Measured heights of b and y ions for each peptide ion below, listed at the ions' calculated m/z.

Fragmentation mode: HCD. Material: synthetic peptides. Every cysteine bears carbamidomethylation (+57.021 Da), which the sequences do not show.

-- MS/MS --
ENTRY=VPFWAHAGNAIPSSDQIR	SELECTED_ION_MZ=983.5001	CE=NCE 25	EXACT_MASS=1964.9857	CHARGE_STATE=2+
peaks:
• 175.119 | 0.10 (y1)
• 197.128 | 0.05 (b2)
• 288.203 | 0.01 (y2)
• 344.197 | 0.07 (b3)
• 416.262 | 0.19 (y3)
• 530.276 | 0.10 (b4)
• 531.289 | 0.04 (y4)
• 601.313 | 0.21 (b5)
• 618.321 | 0.02 (y5)
• 683.347 | 0.24 (y13++)
• 705.353 | 0.03 (y6)
• 718.866 | 0.10 (y14++)
• 738.372 | 0.23 (b6)
• 802.405 | 1.00 (y7)
• 809.409 | 0.30 (b7)
• 811.905 | 0.28 (y15++)
• 866.431 | 0.06 (b8)
• 885.440 | 0.22 (y16++)
• 915.489 | 0.13 (y8)
• 933.966 | 0.37 (y17++)
• 980.474 | 0.07 (b9)
• 986.527 | 0.11 (y9)
• 1051.511 | 0.12 (b10)
• 1100.569 | 0.06 (y10)
• 1157.591 | 0.34 (y11)
• 1164.595 | 0.48 (b11)
• 1228.628 | 0.25 (y12)
• 1348.680 | 0.01 (b13)
• 1365.687 | 0.20 (y13)
• 1436.724 | 0.09 (y14)
• 1550.739 | 0.04 (b15)
• 1622.803 | 0.02 (y15)
• 1769.872 | 0.02 (y16)
• 1791.881 | 0.02 (b17)

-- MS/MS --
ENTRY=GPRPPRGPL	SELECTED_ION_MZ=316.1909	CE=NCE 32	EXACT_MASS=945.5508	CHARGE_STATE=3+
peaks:
• 132.102 | 0.02 (y1)
• 155.081 | 0.10 (b2)
• 156.095 | 0.09 (b3++)
• 229.155 | 0.08 (y2)
• 253.148 | 0.04 (b5++)
• 311.183 | 0.37 (b3)
• 331.198 | 1.00 (b6++)
• 359.709 | 0.58 (b7++)
• 396.746 | 0.15 (y7++)
• 408.235 | 0.11 (b4)
• 442.277 | 0.08 (y4)
• 445.272 | 0.09 (y8++)
• 505.288 | 0.04 (b5)
• 539.330 | 0.25 (y5)
• 636.383 | 0.18 (y6)

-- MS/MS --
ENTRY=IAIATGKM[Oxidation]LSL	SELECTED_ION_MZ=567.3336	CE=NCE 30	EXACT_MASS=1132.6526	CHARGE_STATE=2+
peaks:
• 132.102 | 0.12 (y1)
• 185.128 | 1.00 (b2)
• 219.134 | 0.28 (y2)
• 298.213 | 0.36 (b3)
• 369.250 | 0.11 (b4)
• 383.212 | 0.07 (y7++)
• 401.728 | 0.03 (b8++)
• 418.731 | 0.02 (y8++)
• 470.297 | 0.04 (b5)
• 475.273 | 0.04 (y9++)
• 479.253 | 0.05 (y4)
• 501.786 | 0.07 (b10++)
• 527.319 | 0.01 (b6)
• 607.348 | 0.05 (y5)
• 655.414 | 0.06 (b7)
• 664.370 | 0.31 (y6)
• 765.417 | 0.54 (y7)
• 802.449 | 0.12 (b8)
• 836.455 | 0.65 (y8)
• 915.533 | 0.11 (b9)
• 949.539 | 0.24 (y9)
• 1002.565 | 0.06 (b10)
• 1020.576 | 0.12 (y10)

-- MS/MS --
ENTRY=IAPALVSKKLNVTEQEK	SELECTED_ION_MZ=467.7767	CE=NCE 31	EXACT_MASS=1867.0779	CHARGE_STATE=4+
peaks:
• 147.113 | 0.31 (y1)
• 185.128 | 0.23 (b2)
• 276.155 | 0.07 (y2)
• 282.181 | 0.13 (b3)
• 353.218 | 0.04 (b4)
• 404.214 | 0.03 (y3)
• 468.268 | 0.82 (y12+++)
• 505.963 | 0.05 (y13+++)
• 529.642 | 0.08 (y14+++)
• 533.257 | 0.04 (y4)
• 544.801 | 0.05 (y9++)
• 561.993 | 1.00 (y15+++)
• 585.672 | 0.14 (y16+++)
• 608.848 | 0.05 (y10++)
• 634.304 | 0.15 (y5)
• 652.364 | 0.23 (y11++)
• 701.899 | 0.30 (y12++)
• 733.373 | 0.04 (y6)
• 758.441 | 0.31 (y13++)
• 793.959 | 0.21 (y14++)
• 847.416 | 0.07 (y7)
• 960.500 | 0.07 (y8)
• 1088.595 | 0.03 (y9)

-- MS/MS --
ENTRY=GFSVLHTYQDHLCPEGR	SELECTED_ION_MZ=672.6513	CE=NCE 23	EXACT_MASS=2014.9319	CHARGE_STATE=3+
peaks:
• 175.119 | 0.02 (y1)
• 205.097 | 0.08 (b2)
• 232.140 | 0.21 (y2)
• 292.129 | 0.14 (b3)
• 391.198 | 0.12 (b4)
• 434.708 | 0.16 (y7++)
• 458.236 | 0.14 (y4)
• 492.222 | 0.03 (y8++)
• 504.282 | 0.04 (b5)
• 618.266 | 0.28 (y5)
• 637.783 | 0.18 (y10++)
• 641.341 | 0.13 (b6)
• 643.302 | 0.32 (b11++)
• 688.307 | 0.40 (y11++)
• 699.844 | 0.28 (b12++)
• 731.350 | 0.18 (y6)
• 742.388 | 0.04 (b7)
• 756.836 | 1.00 (y12++)
• 779.859 | 0.18 (b13++)
• 813.378 | 0.58 (y13++)
• 862.912 | 0.11 (y14++)
• 892.907 | 0.22 (b15++)
• 906.428 | 0.36 (y15++)
• 921.417 | 0.03 (b16++)
• 1148.537 | 0.07 (b10)

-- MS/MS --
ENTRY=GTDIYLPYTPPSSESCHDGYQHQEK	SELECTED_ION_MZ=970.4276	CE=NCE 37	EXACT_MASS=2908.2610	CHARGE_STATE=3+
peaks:
• 147.113 | 0.06 (y1)
• 159.076 | 0.07 (b2)
• 274.103 | 0.57 (b3)
• 276.155 | 0.04 (y2)
• 387.187 | 0.60 (b4)
• 404.214 | 0.14 (y3)
• 541.273 | 0.33 (y4)
• 550.251 | 0.29 (b5)
• 663.335 | 0.05 (b6)
• 669.331 | 0.09 (y5)
• 802.823 | 0.06 (y13++)
• 846.339 | 0.08 (y14++)
• 889.416 | 0.40 (y7)
• 894.866 | 0.28 (y15++)
• 943.392 | 1.00 (y16++)
• 993.916 | 0.08 (y17++)
• 1004.443 | 0.13 (y8)
• 1123.974 | 0.05 (y19++)
• 1141.502 | 0.16 (y9)
• 1301.533 | 0.04 (y10)
• 1388.565 | 0.08 (y11)
• 1604.639 | 0.04 (y13)
• 1691.671 | 0.07 (y14)
• 1788.724 | 0.11 (y15)
• 1885.777 | 0.08 (y16)

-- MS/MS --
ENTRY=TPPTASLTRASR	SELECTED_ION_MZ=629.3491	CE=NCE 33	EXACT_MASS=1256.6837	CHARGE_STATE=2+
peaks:
• 175.119 | 0.22 (y1)
• 199.108 | 0.22 (b2)
• 530.299 | 0.44 (y10++)
• 578.825 | 1.00 (y11++)
• 1059.591 | 0.44 (y10)

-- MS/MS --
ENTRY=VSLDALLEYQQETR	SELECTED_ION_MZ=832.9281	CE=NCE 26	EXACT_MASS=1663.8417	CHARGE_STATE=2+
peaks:
• 175.119 | 0.08 (y1)
• 187.108 | 0.13 (b2)
• 276.167 | 0.16 (y2)
• 300.192 | 0.02 (b3)
• 405.209 | 0.14 (y3)
• 415.219 | 0.17 (b4)
• 486.256 | 0.22 (b5)
• 533.268 | 0.25 (y4)
• 533.762 | 0.01 (y8++)
• 590.304 | 0.02 (y9++)
• 599.340 | 0.30 (b6)
• 625.822 | 0.01 (y10++)
• 661.326 | 0.32 (y5)
• 712.424 | 0.14 (b7)
• 739.878 | 0.06 (y12++)
• 783.394 | 0.01 (y13++)
• 824.390 | 0.73 (y6)
• 841.467 | 0.08 (b8)
• 953.432 | 1.00 (y7)
• 1004.530 | 0.03 (b9)
• 1066.516 | 1.00 (y8)
• 1132.589 | 0.02 (b10)
• 1179.600 | 0.37 (y9)
• 1250.638 | 0.17 (y10)
• 1260.647 | 0.01 (b11)
• 1365.664 | 0.16 (y11)
• 1478.749 | 0.03 (y12)
• 1565.781 | 0.01 (y13)